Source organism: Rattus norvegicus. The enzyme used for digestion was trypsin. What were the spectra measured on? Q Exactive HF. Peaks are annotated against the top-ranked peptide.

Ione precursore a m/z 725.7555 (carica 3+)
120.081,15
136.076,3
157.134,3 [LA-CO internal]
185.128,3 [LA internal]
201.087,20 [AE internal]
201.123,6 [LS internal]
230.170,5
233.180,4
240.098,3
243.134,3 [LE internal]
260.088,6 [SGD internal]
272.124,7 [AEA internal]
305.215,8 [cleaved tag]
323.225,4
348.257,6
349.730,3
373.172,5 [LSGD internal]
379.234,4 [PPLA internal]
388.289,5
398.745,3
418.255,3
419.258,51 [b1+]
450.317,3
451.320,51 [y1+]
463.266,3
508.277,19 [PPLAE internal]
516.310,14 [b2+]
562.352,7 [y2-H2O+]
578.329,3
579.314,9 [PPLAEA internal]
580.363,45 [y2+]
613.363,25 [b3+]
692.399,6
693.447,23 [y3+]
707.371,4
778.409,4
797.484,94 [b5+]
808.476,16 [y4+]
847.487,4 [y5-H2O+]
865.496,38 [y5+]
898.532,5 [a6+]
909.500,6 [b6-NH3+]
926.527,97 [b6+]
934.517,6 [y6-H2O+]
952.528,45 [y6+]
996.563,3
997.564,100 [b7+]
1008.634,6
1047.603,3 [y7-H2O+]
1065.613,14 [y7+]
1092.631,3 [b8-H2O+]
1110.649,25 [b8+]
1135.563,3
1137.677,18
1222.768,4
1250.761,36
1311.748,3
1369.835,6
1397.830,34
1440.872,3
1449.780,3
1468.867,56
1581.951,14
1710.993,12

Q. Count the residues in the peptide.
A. Residue count: 15.

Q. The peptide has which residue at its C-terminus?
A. It is lysine (K).

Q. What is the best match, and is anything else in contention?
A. [TMTpro]-NPPLAEALLSGDLEK[TMTpro] [0.99]

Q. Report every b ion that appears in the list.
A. b1, b2, b3, b5, b6, b7 and b8.

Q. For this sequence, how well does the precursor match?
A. Using the theoretical m/z of 725.7554, one obtains an error of +0.1 ppm.

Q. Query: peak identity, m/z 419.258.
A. The m/z 419.258 peak is b1+, meaning the first residue (N), charge 1+.

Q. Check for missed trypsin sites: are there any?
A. None present.